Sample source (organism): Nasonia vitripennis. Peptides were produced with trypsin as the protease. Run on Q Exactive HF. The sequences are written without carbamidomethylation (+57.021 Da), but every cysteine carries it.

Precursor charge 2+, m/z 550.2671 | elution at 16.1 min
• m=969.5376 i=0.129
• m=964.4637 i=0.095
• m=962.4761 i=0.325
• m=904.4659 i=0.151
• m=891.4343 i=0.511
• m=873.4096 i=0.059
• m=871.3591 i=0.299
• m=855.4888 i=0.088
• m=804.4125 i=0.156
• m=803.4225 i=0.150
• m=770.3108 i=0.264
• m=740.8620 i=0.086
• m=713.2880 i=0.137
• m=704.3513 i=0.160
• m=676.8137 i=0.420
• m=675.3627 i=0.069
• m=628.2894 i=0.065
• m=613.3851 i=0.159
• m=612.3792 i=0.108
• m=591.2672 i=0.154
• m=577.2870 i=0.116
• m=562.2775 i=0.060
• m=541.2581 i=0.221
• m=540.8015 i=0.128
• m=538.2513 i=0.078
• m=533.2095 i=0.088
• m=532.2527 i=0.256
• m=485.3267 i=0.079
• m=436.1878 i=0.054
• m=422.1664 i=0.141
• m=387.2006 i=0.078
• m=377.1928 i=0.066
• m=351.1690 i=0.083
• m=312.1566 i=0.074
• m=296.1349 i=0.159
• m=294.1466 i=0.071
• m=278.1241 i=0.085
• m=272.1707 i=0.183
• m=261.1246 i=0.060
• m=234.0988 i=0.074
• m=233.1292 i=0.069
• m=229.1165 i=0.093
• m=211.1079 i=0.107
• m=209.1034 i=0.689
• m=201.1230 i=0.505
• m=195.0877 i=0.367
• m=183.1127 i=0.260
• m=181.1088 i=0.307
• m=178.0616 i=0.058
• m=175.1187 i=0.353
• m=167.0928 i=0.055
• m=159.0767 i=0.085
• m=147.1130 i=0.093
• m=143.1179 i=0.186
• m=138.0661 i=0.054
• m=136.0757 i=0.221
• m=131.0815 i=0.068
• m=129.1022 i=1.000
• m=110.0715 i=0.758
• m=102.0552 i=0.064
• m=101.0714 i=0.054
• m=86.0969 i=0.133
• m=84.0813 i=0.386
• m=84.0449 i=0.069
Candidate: HASELCVQR
Probability correct: 0.99
Bonds covered: 6 of 8
Source protein: NEDD8-activating enzyme E1 regulatory subunit (100123828, A0A7M7IU89)
Residues: 390-398
Stretches of unproven order: C6-Q8
Annotated peaks: 84.0449 imm(E-H2O); 86.0969 imm(L/I); 101.0714 imm(Q); 102.0552 imm(E); 110.0715 imm(H); 175.1187 y1; 181.1088 a2; 209.1034 b2; 278.1241 b3-H2O; 296.1349 b3; 541.2581 precursor-H2O++; 562.2775 y4; 675.3627 y5; 804.4125 y6; 891.4343 y7; 962.4761 y8